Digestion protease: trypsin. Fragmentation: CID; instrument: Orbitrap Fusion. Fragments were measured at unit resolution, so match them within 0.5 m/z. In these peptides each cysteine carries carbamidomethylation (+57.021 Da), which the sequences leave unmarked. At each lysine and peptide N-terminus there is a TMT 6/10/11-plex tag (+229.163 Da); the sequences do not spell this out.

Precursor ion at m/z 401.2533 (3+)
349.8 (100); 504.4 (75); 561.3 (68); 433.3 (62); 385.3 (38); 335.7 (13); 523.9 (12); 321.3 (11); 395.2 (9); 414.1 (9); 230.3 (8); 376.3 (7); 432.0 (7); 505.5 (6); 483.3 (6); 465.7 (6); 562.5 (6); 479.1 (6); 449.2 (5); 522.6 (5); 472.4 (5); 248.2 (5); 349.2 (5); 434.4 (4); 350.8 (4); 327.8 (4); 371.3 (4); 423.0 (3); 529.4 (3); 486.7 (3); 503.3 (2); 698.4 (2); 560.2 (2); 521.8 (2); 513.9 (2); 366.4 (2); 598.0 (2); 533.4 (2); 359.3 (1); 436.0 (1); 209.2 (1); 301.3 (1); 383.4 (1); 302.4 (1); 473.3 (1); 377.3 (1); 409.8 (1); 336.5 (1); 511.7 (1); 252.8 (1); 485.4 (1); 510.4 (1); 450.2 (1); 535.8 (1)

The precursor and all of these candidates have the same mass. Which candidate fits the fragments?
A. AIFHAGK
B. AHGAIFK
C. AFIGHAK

(A)
Matched b and y fragment ions: 12 for A, 4 for B and 6 for C.

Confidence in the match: 99%
Peak identities:
* 349.8 = b4^2
* 504.4 = y3
* 561.3 = b3
* 433.3 = y2
* 385.3 = b5^2
* 321.3 = y4^2
* 414.1 = b6^2 or b2
* 376.3 = y1
* 505.5 = y3 13C
* 562.5 = b3 13C
* 434.4 = y2 13C
* 698.4 = b4
* 377.3 = y1 13C